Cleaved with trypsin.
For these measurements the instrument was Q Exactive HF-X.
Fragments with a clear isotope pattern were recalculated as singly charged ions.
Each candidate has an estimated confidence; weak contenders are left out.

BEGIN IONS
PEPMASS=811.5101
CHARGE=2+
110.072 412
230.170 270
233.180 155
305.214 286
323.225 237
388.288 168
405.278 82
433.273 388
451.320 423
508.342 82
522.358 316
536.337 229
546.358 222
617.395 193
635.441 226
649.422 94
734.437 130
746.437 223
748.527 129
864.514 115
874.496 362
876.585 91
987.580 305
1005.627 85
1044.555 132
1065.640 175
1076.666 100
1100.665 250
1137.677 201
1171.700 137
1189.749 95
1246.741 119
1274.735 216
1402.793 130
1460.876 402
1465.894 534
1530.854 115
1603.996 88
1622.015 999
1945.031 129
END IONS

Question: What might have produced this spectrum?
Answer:
1. (tmtpro)-QLAEQLLAK(tmtpro) [0.99]

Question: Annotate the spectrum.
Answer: 451.32 -> y1 | 522.36 -> y2 | 635.44 -> y3 | 748.53 -> y4 | 876.59 -> y5 | 1005.63 -> y6 | 1076.67 -> y7 | 1189.75 -> y8 | 433.27 -> b1 | 546.36 -> b2 | 617.40 -> b3 | 746.44 -> b4 | 874.50 -> b5 | 987.58 -> b6 | 1100.67 -> b7 | 1171.70 -> b8 | 405.28 -> a1 | 1622.02 -> precursor | 305.21 -> whole tag

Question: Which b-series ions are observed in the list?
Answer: b1, b2, b3, b4, b5, b6, b7 and b8.